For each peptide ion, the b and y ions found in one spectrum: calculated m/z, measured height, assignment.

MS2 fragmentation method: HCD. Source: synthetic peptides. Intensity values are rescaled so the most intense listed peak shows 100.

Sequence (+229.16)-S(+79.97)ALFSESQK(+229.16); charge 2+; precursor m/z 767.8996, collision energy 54
• 376.276(100) <y1>
• 397.169(61) <b1>
• 504.334(19) <y2>
• 581.290(10) <b3>
• 591.366(19) <y3>
• 807.441(6) <y5>

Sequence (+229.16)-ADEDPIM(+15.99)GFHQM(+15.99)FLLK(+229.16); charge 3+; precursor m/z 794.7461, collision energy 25
• 376.276(40) <y1>
• 489.360(20) <y2>
• 581.336(40) <y7 2+>
• 660.304(100) <b4>
• 679.816(40) <b10 2+>
• 743.845(40) <b11 2+>
• 749.512(20) <y4>
• 817.363(20) <b12 2+>
• 861.967(80) <y12 2+>
• 896.548(20) <y5>

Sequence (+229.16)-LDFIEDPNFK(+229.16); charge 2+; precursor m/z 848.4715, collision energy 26
• 343.254(8) <b1>
• 376.276(8) <y1>
• 458.281(25) <b2>
• 523.344(4) <y2>
• 605.350(8) <b3>
• 637.387(1) <y3>
• 718.434(10) <b4>
• 734.440(100) <y4>
• 847.476(11) <b5>
• 849.467(11) <y5>
• 962.503(92) <b6>
• 978.509(9) <y6>
• 1091.593(5) <y7>
• 1173.599(2) <b8>
• 1238.662(14) <y8>
• 1320.667(3) <b9>
• 1353.689(7) <y9>

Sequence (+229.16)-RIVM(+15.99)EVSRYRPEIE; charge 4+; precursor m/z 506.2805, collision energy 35
• 148.060(100) <y1>
• 193.639(27) <b1 2+>
• 250.181(6) <b2 2+>
• 261.145(21) <y2>
• 299.716(4) <b3 2+>
• 373.233(4) <b4 2+>
• 386.271(4) <b1>
• 406.239(25) <b8 3+>
• 437.755(29) <b5 2+>
• 460.594(2) <b9 3+>
• 481.756(17) <y7 2+>
• 487.240(12) <y4>
• 487.289(4) <b6 2+>
• 512.627(8) <b10 3+>
• 525.272(12) <y8 2+>
• 530.805(4) <b7 2+>
• 546.284(10) <y13 3+>
• 574.807(65) <y9 2+>
• 587.993(15) <b12 3+>
• 639.328(50) <y10 2+>
• 643.341(8) <y5>
• 712.846(27) <y11 2+>
• 762.380(6) <y12 2+>
• 806.404(21) <y6>

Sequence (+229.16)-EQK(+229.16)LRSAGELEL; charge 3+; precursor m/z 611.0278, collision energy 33
• 132.102(77) <y1>
• 261.145(10) <y2>
• 359.213(10) <b1>
• 422.768(6) <b3 2+>
• 557.361(6) <b5 2+>
• 600.877(6) <b6 2+>
• 636.395(6) <b7 2+>
• 664.906(6) <b8 2+>
• 729.427(100) <b9 2+>
• 785.969(55) <b10 2+>
• 850.491(77) <b11 2+>

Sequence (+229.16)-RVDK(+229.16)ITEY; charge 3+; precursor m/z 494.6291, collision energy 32
• 182.081(35) <y1>
• 193.639(13) <b1 2+>
• 300.687(100) <b3 2+>
• 311.124(4) <y2>
• 386.271(4) <b1>
• 535.858(19) <b5 2+>
• 586.382(16) <b6 2+>
• 600.367(21) <b3>
• 650.903(35) <b7 2+>
• 882.513(42) <y5>
• 997.540(5) <y6>

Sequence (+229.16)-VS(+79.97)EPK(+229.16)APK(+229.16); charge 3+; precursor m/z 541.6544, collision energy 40
• 237.168(3) <y2 2+>
• 329.239(27) <b1>
• 376.276(18) <y1>
• 473.328(62) <y2>
• 496.237(4) <b2>
• 499.842(100) <y5 2+>
• 540.299(3) <b5 2+>
• 544.366(17) <y3>
• 564.363(18) <y6 2+>
• 575.817(3) <b6 2+>
• 625.280(3) <b3>

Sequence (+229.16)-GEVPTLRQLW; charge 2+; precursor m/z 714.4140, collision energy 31
• 205.097(16) <y1>
• 287.192(12) <b1>
• 318.181(13) <y2>
• 416.234(75) <b2>
• 446.240(4) <y3>
• 491.798(75) <b7 2+>
• 515.303(100) <b3>
• 555.827(38) <b8 2+>
• 602.341(6) <y4>
• 612.369(82) <b9 2+>
• 713.403(38) <b5>
• 816.473(4) <y6>
• 826.487(25) <b6>
• 913.525(72) <y7>
• 982.588(4) <b7>
• 1012.594(34) <y8>
• 1141.636(7) <y9>

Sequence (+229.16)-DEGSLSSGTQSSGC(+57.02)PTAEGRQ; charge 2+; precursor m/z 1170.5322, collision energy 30
• 345.197(97) <b1>
• 360.199(100) <y3>
• 474.240(59) <b2>
• 489.242(21) <y4>
• 531.261(14) <b3>
• 560.279(24) <y5>
• 618.293(34) <b4>
• 731.377(48) <b5>
• 758.379(69) <y7>
• 818.409(34) <b6>
• 905.441(28) <b7>
• 918.410(14) <y8>
• 962.463(14) <b8>
• 975.431(21) <y9>
• 1062.463(28) <y10>
• 1063.510(34) <b9>
• 1097.498(45) <b20 2+>
• 1149.495(55) <y11>
• 1191.569(28) <b10>
• 1277.554(17) <y12>
• 1365.633(10) <b12>
• 1435.623(24) <y14>
• 1522.655(21) <y15>
• 1582.685(31) <b14>
• 1609.687(31) <y16>
• 1866.825(14) <y19>

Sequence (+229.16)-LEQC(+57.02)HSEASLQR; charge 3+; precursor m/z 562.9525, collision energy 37
• 175.119(24) <y1>
• 303.178(5) <y2>
• 343.254(13) <b1>
• 416.262(4) <y3>
• 449.226(17) <b5 2+>
• 464.236(11) <y8 2+>
• 472.297(37) <b2>
• 492.742(22) <b6 2+>
• 503.294(17) <y4>
• 544.251(3) <y9 2+>
• 574.331(44) <y5>
• 592.782(10) <b8 2+>
• 600.355(55) <b3>
• 636.298(7) <b9 2+>
• 672.802(2) <y11 2+>
• 692.840(1) <b10 2+>
• 703.373(44) <y6>
• 760.386(64) <b4>
• 790.405(100) <y7>
• 897.445(2) <b5>
• 927.464(18) <y8>
• 1087.495(5) <y9>
• 1215.553(1) <y10>